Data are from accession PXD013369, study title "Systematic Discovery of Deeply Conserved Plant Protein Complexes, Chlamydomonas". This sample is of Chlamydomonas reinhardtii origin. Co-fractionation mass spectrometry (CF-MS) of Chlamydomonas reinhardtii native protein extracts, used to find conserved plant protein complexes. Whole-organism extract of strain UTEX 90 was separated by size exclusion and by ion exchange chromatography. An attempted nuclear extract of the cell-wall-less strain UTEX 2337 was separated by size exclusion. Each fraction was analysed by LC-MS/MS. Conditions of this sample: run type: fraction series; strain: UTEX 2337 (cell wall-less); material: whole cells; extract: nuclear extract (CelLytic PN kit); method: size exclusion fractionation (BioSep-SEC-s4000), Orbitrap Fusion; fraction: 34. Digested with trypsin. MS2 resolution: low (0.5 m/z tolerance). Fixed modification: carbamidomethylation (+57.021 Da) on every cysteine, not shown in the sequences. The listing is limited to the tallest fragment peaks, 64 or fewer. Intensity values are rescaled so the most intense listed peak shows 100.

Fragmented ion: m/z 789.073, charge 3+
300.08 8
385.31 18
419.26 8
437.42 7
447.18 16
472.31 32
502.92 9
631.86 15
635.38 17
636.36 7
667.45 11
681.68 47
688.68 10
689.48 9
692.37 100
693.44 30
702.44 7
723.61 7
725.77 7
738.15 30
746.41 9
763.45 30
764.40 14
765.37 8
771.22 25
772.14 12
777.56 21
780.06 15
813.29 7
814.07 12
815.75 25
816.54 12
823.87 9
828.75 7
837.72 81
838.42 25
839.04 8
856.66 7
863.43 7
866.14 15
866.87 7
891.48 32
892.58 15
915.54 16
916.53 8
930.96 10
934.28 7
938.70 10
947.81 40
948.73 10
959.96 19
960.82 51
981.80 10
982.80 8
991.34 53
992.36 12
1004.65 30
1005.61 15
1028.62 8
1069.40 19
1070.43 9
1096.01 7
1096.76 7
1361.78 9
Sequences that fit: {"VEAFPGKTDGM[+15.9949]LVIQAGYSPLR": 0.98}
Chemical formula: C106H169N27O32S | Monoisotopic mass: 2364.2148 Da | Matched intensity: 64% | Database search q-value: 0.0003 | Protein match: GH16 domain-containing protein (CHLRE_02g115950v5, A0A2K3E3A1) | Residues: 87-108 | Residues whose order the peaks leave open: V1-E2, P5-L12, P20-L21
Matched peaks: 300.08 [b3] | 385.31 [y3] | 419.26 [a4] | 447.18 [b4] | 472.31 [y4] | 502.92 [y9^2] | 631.86 [b12^2] | 635.38 [y5] | 636.36 [y5+i] | 681.68 [b13^2] | 692.37 [y6] | 693.44 [y6+i] | 738.15 [b14^2] | 746.41 [y7-NH3] | 763.45 [y7] | 764.40 [y7+i] | 837.72 [b16^2] | 866.14 [b17^2] | 891.48 [y8] | 892.58 [y8+i] | 938.70 [b18-H2O^2] | 947.81 [b18^2] | 959.96 [y18^2] | 991.34 [b19^2] | 1004.65 [y9] | 1005.61 [y9+i] | 1069.40 [y20^2] | 1096.01 [b21^2] | 1361.78 [b13]